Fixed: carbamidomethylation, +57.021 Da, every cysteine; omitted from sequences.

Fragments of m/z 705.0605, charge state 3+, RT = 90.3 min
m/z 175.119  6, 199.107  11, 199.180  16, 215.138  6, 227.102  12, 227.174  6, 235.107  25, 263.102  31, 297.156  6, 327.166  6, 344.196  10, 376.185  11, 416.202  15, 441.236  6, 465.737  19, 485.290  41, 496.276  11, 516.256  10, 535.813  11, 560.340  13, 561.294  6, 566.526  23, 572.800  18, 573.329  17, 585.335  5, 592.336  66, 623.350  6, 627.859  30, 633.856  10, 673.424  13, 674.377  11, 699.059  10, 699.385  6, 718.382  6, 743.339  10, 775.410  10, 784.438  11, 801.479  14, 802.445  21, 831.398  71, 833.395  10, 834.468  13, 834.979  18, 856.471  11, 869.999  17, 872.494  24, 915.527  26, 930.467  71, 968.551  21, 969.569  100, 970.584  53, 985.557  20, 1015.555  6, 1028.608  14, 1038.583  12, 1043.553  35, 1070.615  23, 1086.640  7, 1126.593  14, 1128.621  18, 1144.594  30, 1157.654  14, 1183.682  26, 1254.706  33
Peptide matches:
  RPFN[+0.9840]VTDVLTPAQLNVLSK, 90%
Elemental formula: C95H157N25O29
Calculated mass: 2112.1579 Da
Intensity explained: 48%
Protein's organism: Homo sapiens
Precursor neutral mass: 2112.160 Da
Ions assigned: int. TP = 199.107, y4-NH3²⁺ = 215.138, int. FN[+0.9840]-CO = 235.107, int. FN[+0.9840] = 263.102, int. PAQ = 297.156, b7²⁺ = 416.202, b8²⁺ = 465.737, y9²⁺ = 485.290, b4 = 516.256, y10²⁺ = 535.813, y5 = 560.340, b10²⁺ = 572.800, int. PAQLNV = 623.350, y6 = 673.424, precursor-H2O³⁺ = 699.059, precursor-NH3³⁺ = 699.385, y7 = 801.479, b7 = 831.398, b8 = 930.467, y9 = 969.569, a9 = 1015.555, b9 = 1043.553, y10 = 1070.615, b10-H2O = 1126.593, b10 = 1144.594

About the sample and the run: The sample material stems from Homo sapiens. Experimental condition: strain: NB4; material: cells; medium: RPMI-1640; method: label-free nanoLC-MS/MS, Q Exactive, Top10 HCD. The protein sample was treated with trypsin for digestion. Spectra were acquired by HCD fragmentation.